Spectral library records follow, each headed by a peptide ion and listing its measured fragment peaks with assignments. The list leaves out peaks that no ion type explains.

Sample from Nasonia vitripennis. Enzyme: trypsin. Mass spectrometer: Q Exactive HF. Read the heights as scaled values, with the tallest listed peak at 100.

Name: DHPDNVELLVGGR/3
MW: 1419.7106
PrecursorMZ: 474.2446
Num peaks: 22
102.055 29 E immonium
110.071 6 H immonium
158.092 13 y1-NH3
175.118 23 y1
232.139 5 y2
253.092 16 b2
272.134 14 y3-NH3
289.161 62 y3
327.127 10 int. PDN
339.643 4 b6++
343.161 4 int. NVE
371.204 4 y4-NH3
388.229 100 y4
501.313 58 y5
579.213 36 b5
614.396 36 y6
650.284 10 a6
678.282 41 b6
743.435 10 y7
790.302 4 b7-NH3
807.324 51 b7
920.408 30 b8
ID confidence: confident

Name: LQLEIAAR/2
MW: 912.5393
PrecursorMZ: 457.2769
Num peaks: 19
84.045 1 E-H2O immonium
86.097 100 L/I immonium
102.055 3 E immonium
158.092 1 y1-NH3
175.119 12 y1
214.155 5 a2
225.123 19 b2-NH3
242.149 46 b2
246.155 3 y2
300.165 3 y3-NH3
317.192 12 y3
355.233 3 b3
356.214 1 int. LEI
391.728 10 y7-H2O++
430.276 18 y4
541.307 1 y5-H2O
559.318 26 y5
672.403 63 y6
783.432 7 y7-NH3
ID confidence: confident

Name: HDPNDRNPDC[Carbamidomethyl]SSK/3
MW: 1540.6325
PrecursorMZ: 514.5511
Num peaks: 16
110.072 70 H immonium
129.103 69 y1-H2O
130.087 25 y1-NH3
147.113 30 y1
216.135 11 y2-H2O
234.145 17 y2
235.083 5 b2-H2O
253.093 95 b2
481.208 12 y4
531.224 14 b9++
636.277 6 y11-H2O++
636.770 6 y11-NH3++
645.283 100 y11++
693.281 6 y6
702.790 15 y12++
703.297 20 y12++ isotope
ID confidence: confident

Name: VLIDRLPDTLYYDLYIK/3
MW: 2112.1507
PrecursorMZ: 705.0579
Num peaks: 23
147.113 32 y1
185.165 100 a2
213.159 45 b2
260.197 29 y2
385.218 8 int. IDR
392.180 18 int. YDL
423.260 18 y3
442.160 13 int. YYD
536.343 23 y4
555.246 15 int. LYYD
597.371 9 b5
651.370 22 y5
814.432 54 y6
894.458 14 y14++
922.538 24 b8
951.006 66 y15++
977.496 60 y7
1005.566 19 b9-H2O
1007.555 17 y16++
1023.587 34 b9
1090.575 9 y8
1136.664 24 b10
1191.623 9 y9
ID confidence: confident

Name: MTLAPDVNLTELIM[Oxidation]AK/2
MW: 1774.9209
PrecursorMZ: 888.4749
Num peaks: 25
129.102 39 y1-H2O
130.086 10 y1-NH3
147.112 18 y1
201.123 23 y2-NH3
205.099 16 a2
215.084 49 b2-H2O
218.150 11 y2
233.095 36 b2
286.176 31 int. TLA
312.155 20 int. PDV
328.168 100 b3-H2O
346.179 42 b3
365.184 15 y3
417.216 18 b4
426.197 18 int. PDVN
478.271 15 y4
539.283 21 int. PDVNL
591.357 10 y5
680.362 22 y12++
720.396 12 y6
821.444 26 y7
1048.562 23 y9
1147.640 12 y10
1295.722 43 y12-CH4SO
1359.718 73 y12
ID confidence: probable